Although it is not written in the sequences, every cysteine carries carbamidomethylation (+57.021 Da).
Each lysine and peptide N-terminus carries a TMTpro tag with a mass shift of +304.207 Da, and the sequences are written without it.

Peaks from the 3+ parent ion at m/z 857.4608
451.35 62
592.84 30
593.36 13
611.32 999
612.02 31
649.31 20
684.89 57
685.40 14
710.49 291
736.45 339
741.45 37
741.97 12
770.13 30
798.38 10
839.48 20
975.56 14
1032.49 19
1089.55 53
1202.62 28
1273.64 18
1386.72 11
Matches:
- TAVAEHDGVLALGGGAILDETTR (confidence 90%)
Modifications: only the fixed ones
Formula: C104[13C]7H185N29[15N]2O38
Monoisotopic mass: 2569.3672 Da
Intensity explained: 9%
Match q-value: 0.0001
Annotated peaks:
741.45,b12++
770.13,b13++
1032.49,y10
1089.55,y11
1202.62,y12
1273.64,y13
1386.72,y14

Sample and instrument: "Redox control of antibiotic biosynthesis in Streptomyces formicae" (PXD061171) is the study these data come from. Sample organism: Streptomyces formicae. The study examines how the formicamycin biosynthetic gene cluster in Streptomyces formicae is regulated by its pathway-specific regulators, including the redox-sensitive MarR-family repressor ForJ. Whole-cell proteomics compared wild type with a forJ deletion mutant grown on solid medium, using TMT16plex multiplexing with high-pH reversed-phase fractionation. Sample conditions: material: whole-cell biomass; medium: SFM agar; time: 5 days growth. Protease: trypsin. Run on Orbitrap Eclipse, fragmented with CID. Fragment masses are of low resolution, good to about 0.5 m/z.